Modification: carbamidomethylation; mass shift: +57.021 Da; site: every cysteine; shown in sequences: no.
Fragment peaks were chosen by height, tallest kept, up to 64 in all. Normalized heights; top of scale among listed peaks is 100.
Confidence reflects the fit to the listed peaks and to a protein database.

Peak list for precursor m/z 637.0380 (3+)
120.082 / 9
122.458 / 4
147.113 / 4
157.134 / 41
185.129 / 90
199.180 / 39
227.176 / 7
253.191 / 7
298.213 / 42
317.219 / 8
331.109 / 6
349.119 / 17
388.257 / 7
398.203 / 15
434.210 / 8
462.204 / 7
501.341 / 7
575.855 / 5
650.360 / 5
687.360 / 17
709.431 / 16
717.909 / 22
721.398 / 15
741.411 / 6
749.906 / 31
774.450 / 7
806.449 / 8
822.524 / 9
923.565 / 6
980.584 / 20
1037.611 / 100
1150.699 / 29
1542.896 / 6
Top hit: IALIGSGM[Oxidation]IGGTLAHLAGLK
ID confidence: very strong, 99%
Calculated monoisotopic mass: 1908.0867 Da | Matched intensity: 86% | Cleavages seen: 14 of 19 | Organism: Brucella abortus
Peak labels:
120.082 / 9 <n/a>
122.458 / 4 <n/a>
147.113 / 4 <y1>
157.134 / 41 <a2>
185.129 / 90 <b2>
199.180 / 39 <internal-LI-CO>
227.176 / 7 <internal-LI>
253.191 / 7 <n/a>
298.213 / 42 <b3>
317.219 / 8 <y3>
331.109 / 6 <n/a>
349.119 / 17 <internal-GSGM[Oxidation]>
388.257 / 7 <y4>
398.203 / 15 <n/a>
434.210 / 8 <n/a>
462.204 / 7 <n/a>
501.341 / 7 <y5>
575.855 / 5 <y12 2+>
650.360 / 5 <n/a>
687.360 / 17 <n/a>
709.431 / 16 <y7>
717.909 / 22 <y16-CH4SO 2+>
721.398 / 15 <y15 2+>
741.411 / 6 <n/a>
749.906 / 31 <y16 2+>
774.450 / 7 <y17-CH4SO 2+>
806.449 / 8 <y17 2+>
822.524 / 9 <y8>
923.565 / 6 <y9>
980.584 / 20 <y10>
1037.611 / 100 <y11>
1150.699 / 29 <y12>
1542.896 / 6 <n/a>

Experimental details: The sample is from Brucella abortus. Recorded for this sample: strain: 104-M; material: cells. Protein cleavage by trypsin. Note that the instrument was Q Exactive.